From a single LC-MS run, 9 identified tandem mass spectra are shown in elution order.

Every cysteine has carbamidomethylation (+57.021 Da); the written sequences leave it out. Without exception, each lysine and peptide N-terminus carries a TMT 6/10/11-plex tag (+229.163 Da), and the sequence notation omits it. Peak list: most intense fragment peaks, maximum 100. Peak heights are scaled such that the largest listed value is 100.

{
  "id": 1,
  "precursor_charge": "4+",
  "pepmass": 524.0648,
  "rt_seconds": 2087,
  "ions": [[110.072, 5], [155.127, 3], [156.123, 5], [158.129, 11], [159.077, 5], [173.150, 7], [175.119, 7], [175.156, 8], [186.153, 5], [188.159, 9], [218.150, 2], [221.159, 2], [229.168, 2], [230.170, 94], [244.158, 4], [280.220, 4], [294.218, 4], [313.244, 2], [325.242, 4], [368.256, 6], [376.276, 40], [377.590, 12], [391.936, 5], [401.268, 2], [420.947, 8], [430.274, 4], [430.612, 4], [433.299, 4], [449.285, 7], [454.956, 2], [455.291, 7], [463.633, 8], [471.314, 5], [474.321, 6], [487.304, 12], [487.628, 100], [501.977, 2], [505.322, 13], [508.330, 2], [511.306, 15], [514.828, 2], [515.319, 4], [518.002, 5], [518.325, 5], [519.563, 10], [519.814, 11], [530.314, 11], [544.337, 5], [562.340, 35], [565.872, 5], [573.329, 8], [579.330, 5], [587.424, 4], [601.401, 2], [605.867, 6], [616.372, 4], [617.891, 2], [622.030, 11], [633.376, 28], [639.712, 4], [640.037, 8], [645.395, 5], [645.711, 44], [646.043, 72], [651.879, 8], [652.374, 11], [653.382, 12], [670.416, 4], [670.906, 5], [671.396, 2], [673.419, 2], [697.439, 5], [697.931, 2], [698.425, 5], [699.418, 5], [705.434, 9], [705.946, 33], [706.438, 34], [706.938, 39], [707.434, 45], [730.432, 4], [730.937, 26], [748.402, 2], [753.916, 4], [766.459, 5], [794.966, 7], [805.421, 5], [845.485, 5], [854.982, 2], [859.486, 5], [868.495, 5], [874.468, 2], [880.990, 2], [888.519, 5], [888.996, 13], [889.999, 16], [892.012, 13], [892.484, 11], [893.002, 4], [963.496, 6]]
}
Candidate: KGKEASGDAGEK 0.99
Precursor mass error: +0.1 ppm; Matched intensity: 45%; Source protein: Nucleolar RNA helicase 2 (Ddx21, Q9JIK5); Precursor neutral mass: 2092.230 Da
Labelled peaks: b8 3+ 487.628, intact tag 230.170, y1 376.276, y3 562.340, y4 633.376, b8 2+ 730.937, b9 3+ 511.306, y2 505.322, b4 3+ 377.590, y2-H2O 487.304, precursor-NH3 4+ 519.814, b10 3+ 530.314, precursor-H2O 4+ 519.563, b11 3+ 573.329, b7 3+ 449.285, b10 2+ 794.966, y8 963.496, b11 2+ 859.486, y3-H2O 544.337, b4 2+ 565.872, y6 805.421, b9 2+ 766.459, b6 3+ iso1 430.612, y11 2+ 753.916, y2-H2O 2+ 244.158, b1 587.424, b6 3+ 430.274, b1 2+ 294.218, y5 748.402, b7 2+ 673.419, b5 3+ 401.268, b5 2+ 601.401

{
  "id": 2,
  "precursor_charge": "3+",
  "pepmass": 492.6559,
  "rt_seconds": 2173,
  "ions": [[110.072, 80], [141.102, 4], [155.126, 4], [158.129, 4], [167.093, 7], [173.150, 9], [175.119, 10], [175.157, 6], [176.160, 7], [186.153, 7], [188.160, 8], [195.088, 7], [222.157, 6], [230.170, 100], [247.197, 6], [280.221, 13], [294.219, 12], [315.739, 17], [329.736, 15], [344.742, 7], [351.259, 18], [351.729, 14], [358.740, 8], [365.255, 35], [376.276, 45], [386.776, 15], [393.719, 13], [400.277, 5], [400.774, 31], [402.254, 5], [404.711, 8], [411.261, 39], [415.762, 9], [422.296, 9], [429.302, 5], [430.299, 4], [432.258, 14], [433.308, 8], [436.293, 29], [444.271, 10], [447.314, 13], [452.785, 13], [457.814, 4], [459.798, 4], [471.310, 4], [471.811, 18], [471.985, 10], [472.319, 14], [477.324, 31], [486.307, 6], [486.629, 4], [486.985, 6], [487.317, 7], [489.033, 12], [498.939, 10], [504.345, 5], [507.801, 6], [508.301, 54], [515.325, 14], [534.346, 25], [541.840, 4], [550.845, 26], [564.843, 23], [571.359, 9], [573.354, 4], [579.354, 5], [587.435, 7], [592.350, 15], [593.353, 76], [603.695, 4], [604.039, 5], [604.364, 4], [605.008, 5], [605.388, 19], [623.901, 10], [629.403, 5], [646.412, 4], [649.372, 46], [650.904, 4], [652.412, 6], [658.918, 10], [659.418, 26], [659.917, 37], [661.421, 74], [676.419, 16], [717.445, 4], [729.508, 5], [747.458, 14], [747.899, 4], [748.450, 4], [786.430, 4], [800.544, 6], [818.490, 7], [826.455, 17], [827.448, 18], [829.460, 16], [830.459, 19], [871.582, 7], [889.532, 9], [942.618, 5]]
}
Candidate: KAAAAASAK 0.99
Precursor mass error: +1.3 ppm; Matched intensity: 32%; Source protein: H1.10 linker histone (H1f10, A0A991ENW0); Precursor neutral mass: 1474.946 Da
Labelled peaks: intact tag 230.170, y1 376.276, b3 2+ 365.255, b4 2+ 400.774, b5 2+ 436.293, b8 2+ 550.845, y3 534.346, y4 605.388, b6 2+ 471.811, y5 676.419, b2 2+ 329.736, b7 2+ 515.325, y6 747.458, y2 447.314, b1 2+ 294.219, y8 889.532, y7 818.490, b5 871.582, b1 587.435, precursor-NH3 3+ iso1 487.317, precursor-NH3 3+ 486.985, b4 800.544, b6 942.618, b3 729.508, y2-H2O 429.302, b8-H2O 2+ 541.840

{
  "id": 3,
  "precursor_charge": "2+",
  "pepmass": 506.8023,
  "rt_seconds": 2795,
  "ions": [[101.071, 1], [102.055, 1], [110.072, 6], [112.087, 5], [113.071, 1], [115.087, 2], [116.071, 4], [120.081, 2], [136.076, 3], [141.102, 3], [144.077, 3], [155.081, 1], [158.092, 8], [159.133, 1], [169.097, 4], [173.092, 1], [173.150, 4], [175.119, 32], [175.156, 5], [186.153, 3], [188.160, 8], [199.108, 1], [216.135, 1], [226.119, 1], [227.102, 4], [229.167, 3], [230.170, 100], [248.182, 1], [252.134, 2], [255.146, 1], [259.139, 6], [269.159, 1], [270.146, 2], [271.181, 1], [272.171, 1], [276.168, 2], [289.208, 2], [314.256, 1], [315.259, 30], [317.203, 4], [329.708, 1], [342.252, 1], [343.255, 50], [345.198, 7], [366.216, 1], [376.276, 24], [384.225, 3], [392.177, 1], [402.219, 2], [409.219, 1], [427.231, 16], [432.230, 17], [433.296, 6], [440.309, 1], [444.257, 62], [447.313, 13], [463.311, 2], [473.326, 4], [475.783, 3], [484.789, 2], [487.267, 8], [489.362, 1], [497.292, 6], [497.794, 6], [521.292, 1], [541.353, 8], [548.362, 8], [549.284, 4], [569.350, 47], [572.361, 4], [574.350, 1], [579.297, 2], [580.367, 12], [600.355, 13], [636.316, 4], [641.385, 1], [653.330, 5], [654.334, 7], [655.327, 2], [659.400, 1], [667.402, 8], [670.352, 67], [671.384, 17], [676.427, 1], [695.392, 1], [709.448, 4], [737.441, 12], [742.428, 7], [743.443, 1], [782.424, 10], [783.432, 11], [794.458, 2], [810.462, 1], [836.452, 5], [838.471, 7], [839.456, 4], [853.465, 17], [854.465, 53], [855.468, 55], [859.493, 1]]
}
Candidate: LPEPATR 0.90
Precursor mass error: -1.5 ppm; Matched intensity: 51%; Source protein: Ribosome biogenesis regulatory protein homolog (Rrs1, Q9CYH6); Precursor neutral mass: 1011.590 Da
Labelled peaks: intact tag 230.170, y6 670.352, y4 444.257, b1 343.255, b3 569.350, y1 175.119, a1 315.259, y4-NH3 427.231, b5 737.441, y1-NH3 158.092, a3 541.353, y2-NH3 259.139, precursor-H2O 2+ 497.794, y6-NH3 653.330, imm(R-NH3) 112.087, a5 709.448, y2 276.168, internal-PAT 270.146, internal-PAT-H2O 252.134, imm(E) 102.055, b2 440.309

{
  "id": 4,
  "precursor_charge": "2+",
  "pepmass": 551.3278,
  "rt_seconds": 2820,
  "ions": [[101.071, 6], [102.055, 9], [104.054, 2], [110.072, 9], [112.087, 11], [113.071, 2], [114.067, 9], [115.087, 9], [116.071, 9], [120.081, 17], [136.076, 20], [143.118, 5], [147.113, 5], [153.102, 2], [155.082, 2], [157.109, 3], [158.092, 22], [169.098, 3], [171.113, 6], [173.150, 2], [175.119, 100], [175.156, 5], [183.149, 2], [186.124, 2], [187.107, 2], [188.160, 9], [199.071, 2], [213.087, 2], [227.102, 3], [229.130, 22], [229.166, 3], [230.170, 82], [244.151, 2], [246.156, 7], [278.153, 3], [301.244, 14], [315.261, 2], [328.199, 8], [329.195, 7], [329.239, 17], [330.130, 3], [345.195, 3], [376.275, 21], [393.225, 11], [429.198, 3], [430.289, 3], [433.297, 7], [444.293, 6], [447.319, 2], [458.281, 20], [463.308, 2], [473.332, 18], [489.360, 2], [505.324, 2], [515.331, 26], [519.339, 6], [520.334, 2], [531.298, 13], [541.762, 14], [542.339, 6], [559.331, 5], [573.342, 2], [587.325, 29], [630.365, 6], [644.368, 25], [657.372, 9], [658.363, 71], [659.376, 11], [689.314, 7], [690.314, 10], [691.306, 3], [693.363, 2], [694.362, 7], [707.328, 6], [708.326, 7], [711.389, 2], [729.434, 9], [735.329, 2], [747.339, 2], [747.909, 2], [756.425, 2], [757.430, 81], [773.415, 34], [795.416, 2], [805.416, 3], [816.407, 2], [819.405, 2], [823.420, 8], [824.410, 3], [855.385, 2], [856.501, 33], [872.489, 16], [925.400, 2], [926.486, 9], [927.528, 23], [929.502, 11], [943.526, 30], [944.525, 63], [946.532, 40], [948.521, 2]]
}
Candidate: VEEAVVAR 0.99
Precursor mass error: +1.6 ppm; Matched intensity: 57%; Source protein: Ribosome biogenesis regulatory protein homolog (Rrs1, Q9CYH6); Precursor neutral mass: 1100.641 Da
Labelled peaks: y1 175.119, intact tag 230.170, b5 757.430, b4 658.363, y7 773.415, b6 856.501, b3 587.325, y5 515.331, y6 644.368, b7 927.528, y2-NH3 229.130, y1-NH3 158.092, b2 458.281, b1 329.239, a1 301.244, imm(R-NH3) 112.087, imm(E) 102.055, a5 729.434, y3-NH3 328.199, y2 246.156, a4 630.365, internal-AV 171.113, y4 444.293, a3 559.331, internal-AV-CO 143.118, y1-H2O 157.109, a2 430.289, internal-EEA 330.130, internal-EEAV 429.198

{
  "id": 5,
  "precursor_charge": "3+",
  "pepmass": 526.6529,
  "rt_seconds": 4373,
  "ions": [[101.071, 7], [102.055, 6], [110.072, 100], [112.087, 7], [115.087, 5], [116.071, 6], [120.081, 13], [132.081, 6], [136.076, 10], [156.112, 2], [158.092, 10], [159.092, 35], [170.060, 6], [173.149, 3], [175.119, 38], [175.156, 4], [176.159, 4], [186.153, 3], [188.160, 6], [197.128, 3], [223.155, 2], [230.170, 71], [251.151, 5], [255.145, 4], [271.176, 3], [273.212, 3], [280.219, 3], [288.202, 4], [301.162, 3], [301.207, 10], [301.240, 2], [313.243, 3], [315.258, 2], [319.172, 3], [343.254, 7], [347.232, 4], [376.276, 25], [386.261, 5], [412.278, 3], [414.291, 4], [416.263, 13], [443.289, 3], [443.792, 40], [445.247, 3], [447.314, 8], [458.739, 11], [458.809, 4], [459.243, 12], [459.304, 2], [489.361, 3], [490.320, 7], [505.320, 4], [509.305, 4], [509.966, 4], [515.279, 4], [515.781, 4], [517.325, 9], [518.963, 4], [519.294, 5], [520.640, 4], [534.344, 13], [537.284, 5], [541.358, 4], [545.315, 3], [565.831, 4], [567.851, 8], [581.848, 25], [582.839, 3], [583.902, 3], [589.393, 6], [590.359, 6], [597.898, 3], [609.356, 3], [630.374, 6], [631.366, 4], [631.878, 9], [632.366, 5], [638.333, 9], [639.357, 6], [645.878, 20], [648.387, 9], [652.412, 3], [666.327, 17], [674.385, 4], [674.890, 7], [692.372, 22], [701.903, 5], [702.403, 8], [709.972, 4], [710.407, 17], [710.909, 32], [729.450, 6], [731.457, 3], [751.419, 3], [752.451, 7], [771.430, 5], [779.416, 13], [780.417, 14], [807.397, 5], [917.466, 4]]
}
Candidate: ALKDFEQLR 0.99
Precursor mass error: +1.6 ppm; Matched intensity: 35%; Source protein: U3 small nucleolar RNA-associated protein 14 homolog A (Utp14a, Q640M1); Precursor neutral mass: 1576.937 Da
Labelled peaks: intact tag 230.170, b4 2+ 443.792, y1 175.119, b6 2+ 581.848, y5 692.372, b7 2+ 645.878, imm(F) 120.081, y3 416.263, b1 301.207, y1-NH3 158.092, b5 2+ 517.325, imm(R-NH3) 112.087, imm(Q) 101.071, y8-H2O 2+ 630.374, imm(E) 102.055, y6 807.397, b2 414.291, y2 288.202, y7 2+ 582.839, y2-NH3 271.176, a1 273.212
Apparently also in the isolation window: YSGELHLVHWNSAK (4+, m/z 525.54): y1 376.276, y2 447.314, y3 534.344, b3 537.284, y4 648.387, b4 666.327, b5 779.416

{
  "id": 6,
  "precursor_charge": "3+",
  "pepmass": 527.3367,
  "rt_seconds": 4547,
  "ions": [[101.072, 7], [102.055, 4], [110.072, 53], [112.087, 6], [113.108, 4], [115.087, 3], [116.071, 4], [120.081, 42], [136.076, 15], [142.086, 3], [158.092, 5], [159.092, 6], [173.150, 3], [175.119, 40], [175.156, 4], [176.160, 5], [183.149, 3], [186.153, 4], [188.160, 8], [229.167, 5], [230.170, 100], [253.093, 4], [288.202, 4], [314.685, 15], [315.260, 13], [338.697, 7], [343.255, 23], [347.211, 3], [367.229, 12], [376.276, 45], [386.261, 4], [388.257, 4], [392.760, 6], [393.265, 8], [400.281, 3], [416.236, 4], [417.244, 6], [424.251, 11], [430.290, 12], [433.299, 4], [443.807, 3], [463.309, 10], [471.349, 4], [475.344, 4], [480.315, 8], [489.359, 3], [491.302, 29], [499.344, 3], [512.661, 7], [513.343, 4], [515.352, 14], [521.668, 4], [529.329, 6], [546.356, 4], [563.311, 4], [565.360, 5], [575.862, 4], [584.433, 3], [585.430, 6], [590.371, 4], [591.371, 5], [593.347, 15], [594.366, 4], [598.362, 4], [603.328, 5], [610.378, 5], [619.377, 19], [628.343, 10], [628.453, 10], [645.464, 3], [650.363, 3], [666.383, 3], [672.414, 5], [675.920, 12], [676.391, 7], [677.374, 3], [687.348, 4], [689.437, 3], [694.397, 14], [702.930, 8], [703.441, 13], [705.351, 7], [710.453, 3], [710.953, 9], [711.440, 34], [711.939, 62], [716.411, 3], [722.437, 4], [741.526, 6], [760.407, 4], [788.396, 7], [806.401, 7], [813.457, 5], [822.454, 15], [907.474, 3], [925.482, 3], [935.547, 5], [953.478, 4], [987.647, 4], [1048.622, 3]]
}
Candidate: LSYTQLLKR 0.99
Precursor mass error: +1.2 ppm; Matched intensity: 37%; Source protein: Plectin (Plec, Q9QXS1); Precursor neutral mass: 1578.988 Da
Labelled peaks: intact tag 230.170, y1 175.119, b1 343.255, y8 2+ 619.377, imm(Y) 136.076, b3 593.347, b5 822.454, b4 694.397, y2-NH3 515.352, a1 315.260, b8 2+ 703.441, b2 430.290, imm(Q) 101.072, b4-H2O 676.391, y4-NH3 741.526, imm(R-NH3) 112.087, y1-NH3 158.092, b6 935.547, a3 565.360, y8-H2O 2+ 610.378, precursor-NH3 3+ 521.668, y7 2+ 575.862, y6 987.647, internal-LLK 584.433, b7 1048.622, y3 645.464, y5 2+ 443.807
Apparently also in the isolation window: GHLETPIWIER (3+, m/z 527.30): y3 417.244, b2 424.251, y4 603.328, b4 666.383, y5 716.411, y6 813.457

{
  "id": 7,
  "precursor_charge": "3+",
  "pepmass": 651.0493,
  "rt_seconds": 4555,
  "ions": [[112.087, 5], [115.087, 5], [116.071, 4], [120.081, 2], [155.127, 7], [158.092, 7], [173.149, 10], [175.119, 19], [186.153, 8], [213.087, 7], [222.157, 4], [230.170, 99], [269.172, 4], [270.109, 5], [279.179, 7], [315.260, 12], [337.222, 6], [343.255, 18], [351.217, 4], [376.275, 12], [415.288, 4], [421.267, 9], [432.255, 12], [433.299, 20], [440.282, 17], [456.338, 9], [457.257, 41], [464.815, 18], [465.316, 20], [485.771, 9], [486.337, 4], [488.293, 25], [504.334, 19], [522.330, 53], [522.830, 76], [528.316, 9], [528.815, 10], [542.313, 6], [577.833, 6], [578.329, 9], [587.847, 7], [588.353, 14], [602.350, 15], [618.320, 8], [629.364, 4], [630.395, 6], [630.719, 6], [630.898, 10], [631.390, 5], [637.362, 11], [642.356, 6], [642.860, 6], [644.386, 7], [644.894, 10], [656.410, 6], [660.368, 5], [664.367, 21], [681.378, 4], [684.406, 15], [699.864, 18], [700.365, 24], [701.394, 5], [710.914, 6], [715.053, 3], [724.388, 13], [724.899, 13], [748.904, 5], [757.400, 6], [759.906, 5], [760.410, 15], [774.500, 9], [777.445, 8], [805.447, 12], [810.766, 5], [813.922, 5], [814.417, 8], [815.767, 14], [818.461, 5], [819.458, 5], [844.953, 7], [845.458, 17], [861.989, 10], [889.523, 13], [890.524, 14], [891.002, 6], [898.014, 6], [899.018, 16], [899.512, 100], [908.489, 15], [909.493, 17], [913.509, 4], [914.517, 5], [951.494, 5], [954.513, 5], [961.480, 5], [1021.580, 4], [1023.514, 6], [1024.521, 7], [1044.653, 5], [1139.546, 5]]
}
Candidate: IIKDDMLCAGK 0.99
Precursor mass error: +0.5 ppm; Matched intensity: 30%; Precursor neutral mass: 1950.126 Da
Labelled peaks: intact tag 230.170, b5 2+ 522.330, y4 664.367, b4 2+ iso1 465.316, y2 433.299, y3 504.334, b4 2+ 464.815, b1 343.255, y6 iso1 909.493, y6 908.489, a1 315.260, y1 376.275, b2 456.338, y5 777.445, b6 2+ 587.847, y7 iso1 1024.521, b7 2+ 644.386, y7 1023.514, y2-H2O 415.288

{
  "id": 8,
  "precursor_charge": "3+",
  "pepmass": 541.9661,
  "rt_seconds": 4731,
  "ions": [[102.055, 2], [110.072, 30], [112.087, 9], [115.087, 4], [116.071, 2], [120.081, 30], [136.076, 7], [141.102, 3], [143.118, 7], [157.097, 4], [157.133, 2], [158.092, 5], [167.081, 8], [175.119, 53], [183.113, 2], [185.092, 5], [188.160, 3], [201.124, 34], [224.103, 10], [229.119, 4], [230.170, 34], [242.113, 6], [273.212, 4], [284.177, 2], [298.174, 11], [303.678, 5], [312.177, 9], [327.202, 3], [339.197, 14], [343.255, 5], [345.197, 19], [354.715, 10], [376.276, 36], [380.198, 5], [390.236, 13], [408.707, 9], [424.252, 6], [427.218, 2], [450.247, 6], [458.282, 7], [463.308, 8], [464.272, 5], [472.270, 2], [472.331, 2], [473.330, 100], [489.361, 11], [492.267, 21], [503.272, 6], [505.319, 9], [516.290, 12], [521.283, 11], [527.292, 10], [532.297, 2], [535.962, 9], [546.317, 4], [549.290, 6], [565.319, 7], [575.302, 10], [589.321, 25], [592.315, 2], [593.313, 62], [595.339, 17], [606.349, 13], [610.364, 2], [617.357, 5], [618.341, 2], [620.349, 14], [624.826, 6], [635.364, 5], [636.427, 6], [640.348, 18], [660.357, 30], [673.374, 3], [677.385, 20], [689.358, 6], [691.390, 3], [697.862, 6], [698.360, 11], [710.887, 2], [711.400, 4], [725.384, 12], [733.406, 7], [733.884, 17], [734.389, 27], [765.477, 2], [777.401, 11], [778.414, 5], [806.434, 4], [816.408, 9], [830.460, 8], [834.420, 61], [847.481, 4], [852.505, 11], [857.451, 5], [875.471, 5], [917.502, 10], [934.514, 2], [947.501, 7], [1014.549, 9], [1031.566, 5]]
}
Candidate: DFTPSGIAGAFRR 0.99
Precursor mass error: +2.0 ppm; Matched intensity: 50%; Source protein: ATP synthase F(0) complex subunit f, mitochondrial (Atp5mf, P56135); Precursor neutral mass: 1622.876 Da
Labelled peaks: b3 593.313, b6 834.420, y1 175.119, intact tag 230.170, imm(F) 120.081, y6-NH3 660.357, y5-NH3 589.321, b2 492.267, y6 677.385, b1 345.197, y12 2+ 640.348, y6 2+ 339.197, y5 606.349, b12 2+ 725.384, y10 2+ 516.290, b5 777.401, b3-H2O 575.302, y9-NH3 917.502, internal-PSG-H2O 224.103, precursor-H2O 3+ 535.962, y10-NH3 1014.549, b6-H2O 816.408, imm(R-NH3) 112.087, internal-PS-H2O 167.081, y8-NH3 830.460, b7 947.501, a3 565.319, y8 2+ 424.252, internal-PSG 242.113, a2 464.272, y1-NH3 158.092, internal-PS 185.092, y10 1031.566, y5 2+ 303.678, internal-PS-CO 157.097, y8 847.481, y4-NH3 532.297, y9 934.514

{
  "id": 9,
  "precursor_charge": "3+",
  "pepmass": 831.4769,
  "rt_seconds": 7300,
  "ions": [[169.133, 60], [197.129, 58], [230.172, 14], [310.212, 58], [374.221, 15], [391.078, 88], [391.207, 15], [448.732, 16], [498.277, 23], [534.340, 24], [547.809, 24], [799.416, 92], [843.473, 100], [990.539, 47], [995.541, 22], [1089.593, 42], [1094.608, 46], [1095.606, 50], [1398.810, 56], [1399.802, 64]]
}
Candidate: GSPPSSGPVVPVLVFPPDLVFR 0.90
Precursor mass error: +1.9 ppm; Matched intensity: 82%; Source protein: Motile sperm domain-containing protein 3 (Mospd3, Q8BGG6); Precursor neutral mass: 2491.409 Da
Labelled peaks: y7 843.473, b7 799.416, y12 iso1 1399.802, internal-PV-CO 169.133, internal-PVL 310.212, internal-PV 197.129, y12 1398.810, b10 iso1 1095.606, y8 990.539, b10 1094.608, y9 1089.593, y4 534.340, b9 995.541, b2 374.221, intact tag 230.172

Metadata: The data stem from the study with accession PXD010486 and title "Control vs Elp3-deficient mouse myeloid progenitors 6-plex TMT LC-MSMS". The sample derives from Mus musculus. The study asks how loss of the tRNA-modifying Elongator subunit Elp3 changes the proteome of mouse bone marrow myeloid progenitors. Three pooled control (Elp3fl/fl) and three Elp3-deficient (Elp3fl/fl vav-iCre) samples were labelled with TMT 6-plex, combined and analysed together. Sample details: material: bone marrow myeloid progenitor cells (Lineage- Sca1- Kit+); genotypes mixed: control (Elp3 floxed) and Elp3-deficient (Elp3 floxed vav-iCre), 3 each. Cleaved with trypsin. For these measurements the instrument was Q Exactive.